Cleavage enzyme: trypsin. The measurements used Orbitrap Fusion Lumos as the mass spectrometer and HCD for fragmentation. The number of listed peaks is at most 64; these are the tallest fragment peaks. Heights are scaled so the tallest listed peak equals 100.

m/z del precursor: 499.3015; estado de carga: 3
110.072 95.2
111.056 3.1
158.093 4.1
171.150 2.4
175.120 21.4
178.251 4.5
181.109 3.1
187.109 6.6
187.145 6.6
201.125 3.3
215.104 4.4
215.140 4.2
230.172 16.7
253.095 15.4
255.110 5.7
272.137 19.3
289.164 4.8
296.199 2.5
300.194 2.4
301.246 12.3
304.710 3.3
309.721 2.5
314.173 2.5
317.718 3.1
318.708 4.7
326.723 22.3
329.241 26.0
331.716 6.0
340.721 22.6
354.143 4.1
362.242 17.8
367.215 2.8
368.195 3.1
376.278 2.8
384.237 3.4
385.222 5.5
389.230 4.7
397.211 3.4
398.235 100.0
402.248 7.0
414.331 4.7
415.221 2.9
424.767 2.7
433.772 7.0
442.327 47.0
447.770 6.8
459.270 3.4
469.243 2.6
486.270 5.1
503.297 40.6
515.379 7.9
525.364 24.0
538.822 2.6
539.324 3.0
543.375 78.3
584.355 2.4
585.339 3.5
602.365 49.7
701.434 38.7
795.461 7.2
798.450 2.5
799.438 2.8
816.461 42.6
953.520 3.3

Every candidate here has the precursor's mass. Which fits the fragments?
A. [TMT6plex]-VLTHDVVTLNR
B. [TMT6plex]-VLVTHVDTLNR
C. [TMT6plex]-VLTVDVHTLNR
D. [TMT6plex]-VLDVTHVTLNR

Choice A ([TMT6plex]-VLTHDVVTLNR). Matched ions (b and y): 15 for A, 6 for B, 8 for C and 8 for D.

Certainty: firm, 99%
Ion assignments:
  110.072 imm(H)
  158.093 y1-NH3
  175.120 y1
  187.109 internal-DV-CO
  187.145 internal-LT-CO
  201.125 internal-VT
  215.104 internal-DV
  215.140 internal-LT
  230.172 whole tag
  253.095 internal-HD
  272.137 y2-NH3
  289.164 y2
  300.194 internal-VVT
  301.246 a1
  314.173 internal-DVV
  329.241 b1
  331.716 b4-H2O++
  340.721 b4++
  354.143 internal-THD
  384.237 y3-H2O
  385.222 y3-NH3
  389.230 b5-H2O++
  398.235 b5++
  402.248 y3
  414.331 a2
  415.221 internal-DVVT
  442.327 b2
  447.770 b6++
  486.270 y4-NH3
  503.297 y4
  515.379 a3
  525.364 b3-H2O
  538.822 b8-H2O++
  539.324 b8-H2O++ 13C
  543.375 b3
  584.355 y5-H2O
  585.339 y5-NH3
  602.365 y5
  701.434 y6
  795.461 b5
  798.450 y7-H2O
  799.438 y7-NH3
  816.461 y7
  953.520 y8